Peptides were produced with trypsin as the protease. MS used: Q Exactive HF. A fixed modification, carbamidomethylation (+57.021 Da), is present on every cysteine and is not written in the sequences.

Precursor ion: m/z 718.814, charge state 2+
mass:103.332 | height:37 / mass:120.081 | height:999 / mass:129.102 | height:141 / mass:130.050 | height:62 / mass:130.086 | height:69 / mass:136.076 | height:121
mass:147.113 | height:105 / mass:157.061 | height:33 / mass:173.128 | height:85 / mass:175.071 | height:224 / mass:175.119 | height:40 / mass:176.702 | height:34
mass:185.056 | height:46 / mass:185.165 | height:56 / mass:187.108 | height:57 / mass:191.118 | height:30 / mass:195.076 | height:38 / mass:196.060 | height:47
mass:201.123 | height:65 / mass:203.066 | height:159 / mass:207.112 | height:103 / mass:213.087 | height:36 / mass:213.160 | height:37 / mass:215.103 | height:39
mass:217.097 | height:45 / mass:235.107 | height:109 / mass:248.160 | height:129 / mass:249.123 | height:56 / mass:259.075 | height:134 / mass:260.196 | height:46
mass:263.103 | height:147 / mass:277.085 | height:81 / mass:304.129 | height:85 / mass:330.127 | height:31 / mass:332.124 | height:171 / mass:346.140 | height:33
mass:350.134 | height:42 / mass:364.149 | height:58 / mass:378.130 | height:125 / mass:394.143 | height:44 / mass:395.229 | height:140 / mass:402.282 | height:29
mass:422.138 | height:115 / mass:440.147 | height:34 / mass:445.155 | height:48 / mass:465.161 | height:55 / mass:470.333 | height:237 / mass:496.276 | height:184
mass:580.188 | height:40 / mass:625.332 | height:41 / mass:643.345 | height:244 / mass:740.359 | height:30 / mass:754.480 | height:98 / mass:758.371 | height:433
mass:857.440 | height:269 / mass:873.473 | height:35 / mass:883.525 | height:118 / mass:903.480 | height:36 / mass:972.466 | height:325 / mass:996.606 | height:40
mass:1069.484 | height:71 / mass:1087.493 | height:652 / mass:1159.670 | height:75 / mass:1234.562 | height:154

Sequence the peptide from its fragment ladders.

The precursor ion at m/z 718.814 carries charge 2+, so its neutral mass is 1435.613 Da.

y ions: C-terminus first, starting mass water plus a proton (19.018):
y1 147.113: +128.095 = K
y2 248.160: +101.047 = T
y3 395.229: +147.069 = F
y4 496.276: +101.047 = T
y5 643.345: +147.069 = F
y6 758.371: +115.026 = D
y7 857.440: +99.069 = V
y8 972.466: +115.026 = D
y9 1087.493: +115.027 = D
y10 1234.562: +147.069 = F
End of the y ladder to MH+: 202.06 = tentatively A + M, or D + S, order unknown

b ions in order from the N-terminus, measured from a proton (1.007):
b2 203.066: +202.059 = tentatively A + M, or D + S, order unknown
b3 350.134: +147.068 = F
b4 465.161: +115.027 = D
b5 580.188: +115.027 = D

Result: [202.059]FDDVDFTFTK, incomplete where a mass is shown.

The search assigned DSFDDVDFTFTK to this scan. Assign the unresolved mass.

DS weighs 202.059, for the gap of 202.059.
Its calculated mass is 1435.614 Da, and the precursor gives 1435.613.

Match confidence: almost certain
Annotation: 120.081 [imm F] | 129.102 [y1-H2O] | 130.086 [y1-NH3] | 147.113 [y1] | 175.071 [a2] | 185.056 [b2-H2O] | 187.108 [DV-CO internal] | 203.066 [b2] | 207.112 [SF-CO internal] | 215.103 [DV internal] | 217.097 [SF-H2O internal] | 235.107 [SF internal] | 248.160 [y2] | 249.123 [FT internal] | 263.103 [FD internal] | 330.127 [DDV internal] | 332.124 [b3-H2O] | 346.140 [DFT-H2O internal] | 350.134 [b3] | 364.149 [DFT internal] | 378.130 [FDD internal] | 395.229 [y3] | 445.155 [DDVD internal] | 465.161 [b4] | 496.276 [y4] | 580.188 [b5] | 625.332 [y5-H2O] | 643.345 [y5] | 740.359 [y6-H2O] | 758.371 [y6] | 857.440 [y7] | 972.466 [y8] | 1069.484 [y9-H2O] | 1087.493 [y9] | 1234.562 [y10]